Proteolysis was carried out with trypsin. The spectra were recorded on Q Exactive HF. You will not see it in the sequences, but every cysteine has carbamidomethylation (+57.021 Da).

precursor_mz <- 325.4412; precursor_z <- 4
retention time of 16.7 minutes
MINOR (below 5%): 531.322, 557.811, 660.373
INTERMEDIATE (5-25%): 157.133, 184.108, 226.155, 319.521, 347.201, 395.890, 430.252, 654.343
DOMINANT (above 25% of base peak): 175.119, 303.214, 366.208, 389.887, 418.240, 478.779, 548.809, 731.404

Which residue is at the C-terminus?
R, that is, arginine.

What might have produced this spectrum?
IAGTPKAEIDKR
Reliability: 0.99

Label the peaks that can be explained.
a2 157.133; y1 175.119; internal PK 226.155; y2 303.214; y8^3 319.521; y6^2 366.208; y11^3 395.890; y3 418.240; y7^2 430.252; y8^2 478.779; y4 531.322; y10-18^2 548.809; y10^2 557.811; internal PKAEID 654.343; y6 731.404